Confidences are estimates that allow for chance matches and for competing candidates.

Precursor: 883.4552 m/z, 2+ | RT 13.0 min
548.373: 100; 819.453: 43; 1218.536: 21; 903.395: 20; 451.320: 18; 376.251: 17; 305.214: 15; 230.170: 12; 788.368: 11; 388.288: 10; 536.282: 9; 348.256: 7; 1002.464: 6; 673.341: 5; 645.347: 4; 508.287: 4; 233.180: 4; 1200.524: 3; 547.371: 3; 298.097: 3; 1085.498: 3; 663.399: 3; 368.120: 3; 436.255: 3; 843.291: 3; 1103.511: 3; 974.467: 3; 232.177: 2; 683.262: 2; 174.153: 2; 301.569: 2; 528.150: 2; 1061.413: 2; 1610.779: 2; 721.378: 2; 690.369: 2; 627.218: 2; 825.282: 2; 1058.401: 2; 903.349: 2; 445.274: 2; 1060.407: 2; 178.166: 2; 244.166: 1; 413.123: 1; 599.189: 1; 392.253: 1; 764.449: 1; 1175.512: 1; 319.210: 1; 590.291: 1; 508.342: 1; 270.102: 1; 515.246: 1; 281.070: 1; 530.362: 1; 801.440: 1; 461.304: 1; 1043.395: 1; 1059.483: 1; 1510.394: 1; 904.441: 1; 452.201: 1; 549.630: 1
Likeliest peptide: [+304.2071]-AC[+57.0215]HDDVTDPK[+304.2071]
ID confidence: 99%
Alternatives: none found
Modifications: a TMTpro tag on the N-terminus, carbamidomethylation on C2 and a TMTpro tag on K10 | Formula: C62[13C]14H122N16[15N]4O25S | Calculated mass: 1764.8962 Da | Matched intensity: 68% | From protein: Calcium-activated potassium channel subunit alpha-1 (Kcnma1, Q62976) | Position in protein: 684-693 | Organism: Rattus norvegicus | Stretches of unproven order: none
Peak labels:
y2 548.37
b8 1218.54
b5 903.40
y1 451.32
b1 376.25
intact tag 305.21
b4 788.37
b2 536.28
a1 348.26
b6 1002.46
b3 673.34
a3 645.35
a2 508.29
b8-H2O 1200.52
internal C[+57.0215]H 298.10
b7-H2O 1085.50
y3 663.40
internal HDD 368.12
b7 1103.51
a6 974.47
internal C[+57.0215]HDD 528.15
internal C[+57.0215]HD 413.12
y4 764.45
internal C[+57.0215]H-CO 270.10
y2-H2O 530.36
b5++ 452.20

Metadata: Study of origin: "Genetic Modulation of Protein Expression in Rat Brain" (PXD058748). The analysed material came from Rattus norvegicus. Peptides were generated by digestion with trypsin. Measured on Orbitrap Fusion (HCD).